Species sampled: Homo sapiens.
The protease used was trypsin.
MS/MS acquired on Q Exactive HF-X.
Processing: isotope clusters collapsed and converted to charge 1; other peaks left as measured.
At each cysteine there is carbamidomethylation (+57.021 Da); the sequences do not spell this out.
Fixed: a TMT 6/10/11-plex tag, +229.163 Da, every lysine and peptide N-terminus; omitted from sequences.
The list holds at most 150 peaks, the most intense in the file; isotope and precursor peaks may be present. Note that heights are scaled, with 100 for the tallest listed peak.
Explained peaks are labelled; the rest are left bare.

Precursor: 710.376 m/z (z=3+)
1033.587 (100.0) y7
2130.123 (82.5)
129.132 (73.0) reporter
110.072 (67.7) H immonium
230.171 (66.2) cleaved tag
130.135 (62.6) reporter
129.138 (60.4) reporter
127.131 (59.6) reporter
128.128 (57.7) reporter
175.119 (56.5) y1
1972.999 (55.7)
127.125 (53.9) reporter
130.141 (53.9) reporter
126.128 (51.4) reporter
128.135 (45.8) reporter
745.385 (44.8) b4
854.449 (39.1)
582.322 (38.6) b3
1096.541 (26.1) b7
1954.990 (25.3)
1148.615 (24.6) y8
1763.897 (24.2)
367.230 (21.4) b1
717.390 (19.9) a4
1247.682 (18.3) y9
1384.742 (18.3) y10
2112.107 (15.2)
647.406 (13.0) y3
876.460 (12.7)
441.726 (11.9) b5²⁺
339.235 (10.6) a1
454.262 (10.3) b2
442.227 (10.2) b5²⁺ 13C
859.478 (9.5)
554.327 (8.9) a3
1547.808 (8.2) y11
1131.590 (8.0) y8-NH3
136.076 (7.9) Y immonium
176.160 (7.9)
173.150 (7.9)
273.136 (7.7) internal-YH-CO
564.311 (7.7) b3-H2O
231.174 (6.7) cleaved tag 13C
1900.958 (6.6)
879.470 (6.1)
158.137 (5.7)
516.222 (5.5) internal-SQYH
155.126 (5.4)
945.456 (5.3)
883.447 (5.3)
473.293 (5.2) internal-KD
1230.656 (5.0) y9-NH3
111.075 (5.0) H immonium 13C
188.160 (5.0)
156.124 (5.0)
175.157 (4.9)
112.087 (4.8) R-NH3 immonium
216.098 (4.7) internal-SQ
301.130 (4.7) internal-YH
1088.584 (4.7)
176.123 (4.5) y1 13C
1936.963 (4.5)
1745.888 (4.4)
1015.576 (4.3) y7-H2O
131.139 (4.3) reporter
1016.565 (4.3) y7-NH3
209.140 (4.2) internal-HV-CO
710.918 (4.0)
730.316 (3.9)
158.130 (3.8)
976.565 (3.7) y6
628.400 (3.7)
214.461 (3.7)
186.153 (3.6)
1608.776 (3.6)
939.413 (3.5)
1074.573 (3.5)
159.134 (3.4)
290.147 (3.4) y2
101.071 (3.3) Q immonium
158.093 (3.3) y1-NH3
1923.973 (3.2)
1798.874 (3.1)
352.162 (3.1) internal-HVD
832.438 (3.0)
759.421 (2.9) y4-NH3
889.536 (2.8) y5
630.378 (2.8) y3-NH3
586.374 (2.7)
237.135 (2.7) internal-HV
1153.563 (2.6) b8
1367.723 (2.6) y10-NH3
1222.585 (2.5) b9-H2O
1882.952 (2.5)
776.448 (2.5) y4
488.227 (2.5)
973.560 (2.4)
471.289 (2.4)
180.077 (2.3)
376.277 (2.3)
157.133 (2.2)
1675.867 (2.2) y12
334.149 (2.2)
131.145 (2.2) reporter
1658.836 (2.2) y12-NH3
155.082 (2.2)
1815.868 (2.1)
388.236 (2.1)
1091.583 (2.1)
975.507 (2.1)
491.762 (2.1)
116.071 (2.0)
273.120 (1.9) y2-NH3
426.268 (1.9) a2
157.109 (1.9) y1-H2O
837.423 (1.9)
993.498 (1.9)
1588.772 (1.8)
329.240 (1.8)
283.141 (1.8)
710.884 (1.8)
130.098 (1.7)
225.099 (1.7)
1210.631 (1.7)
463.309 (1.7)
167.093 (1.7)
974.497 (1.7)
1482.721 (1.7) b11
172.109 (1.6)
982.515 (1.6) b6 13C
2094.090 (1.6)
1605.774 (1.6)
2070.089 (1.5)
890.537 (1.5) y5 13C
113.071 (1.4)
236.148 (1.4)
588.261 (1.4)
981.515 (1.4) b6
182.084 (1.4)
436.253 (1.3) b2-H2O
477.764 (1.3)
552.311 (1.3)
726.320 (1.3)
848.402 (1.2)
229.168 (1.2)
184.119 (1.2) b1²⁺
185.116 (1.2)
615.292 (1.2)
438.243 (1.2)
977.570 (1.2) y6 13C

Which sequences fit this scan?
HSQYHVDGSLEKDR [secure, 99%]

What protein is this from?
Serine/threonine-protein phosphatase PGAM5, mitochondrial (PGAM5, Q96HS1), residues 105 to 118.

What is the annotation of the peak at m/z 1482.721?
You are looking at b11 at m/z 1482.721, which corresponds to the first 11 residues (HSQYHVDGSLE), charge 1+.

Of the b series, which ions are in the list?
b1, b2, b3, b4, b5, b6, b7, b8 and b11.